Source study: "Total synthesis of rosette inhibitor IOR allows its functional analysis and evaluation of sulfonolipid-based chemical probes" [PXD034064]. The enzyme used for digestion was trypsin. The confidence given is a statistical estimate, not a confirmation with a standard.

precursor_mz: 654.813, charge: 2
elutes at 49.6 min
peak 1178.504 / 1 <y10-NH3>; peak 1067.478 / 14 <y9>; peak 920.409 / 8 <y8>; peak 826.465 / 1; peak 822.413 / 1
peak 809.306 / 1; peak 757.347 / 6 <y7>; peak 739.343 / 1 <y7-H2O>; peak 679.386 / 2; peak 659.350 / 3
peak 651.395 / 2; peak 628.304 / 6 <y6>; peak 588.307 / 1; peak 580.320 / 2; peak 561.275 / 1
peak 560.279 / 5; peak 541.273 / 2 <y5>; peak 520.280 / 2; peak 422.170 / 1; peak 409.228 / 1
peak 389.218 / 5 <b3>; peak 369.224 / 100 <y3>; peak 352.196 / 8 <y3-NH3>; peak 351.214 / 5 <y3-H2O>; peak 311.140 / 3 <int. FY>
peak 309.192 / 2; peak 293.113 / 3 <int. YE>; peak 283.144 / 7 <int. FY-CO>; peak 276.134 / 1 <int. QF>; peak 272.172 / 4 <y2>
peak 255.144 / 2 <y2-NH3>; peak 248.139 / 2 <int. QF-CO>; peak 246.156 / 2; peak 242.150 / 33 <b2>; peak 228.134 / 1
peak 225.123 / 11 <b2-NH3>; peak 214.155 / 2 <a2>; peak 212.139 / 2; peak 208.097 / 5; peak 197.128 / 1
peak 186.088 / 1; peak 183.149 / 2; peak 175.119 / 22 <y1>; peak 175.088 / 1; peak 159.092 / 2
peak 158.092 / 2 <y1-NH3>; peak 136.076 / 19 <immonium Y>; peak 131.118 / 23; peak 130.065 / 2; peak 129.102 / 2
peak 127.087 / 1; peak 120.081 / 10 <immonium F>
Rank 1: LQFYESGDPPR
Conf.: 99%
Modified residues: none | Explained intensity: 79% | Bond coverage: 8 of 10 | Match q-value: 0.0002 | Source protein: Nucleolar protein 56 (PTSG_05728, F2UB20) | Location: 408-418 | Precursor neutral mass: 1307.611 Da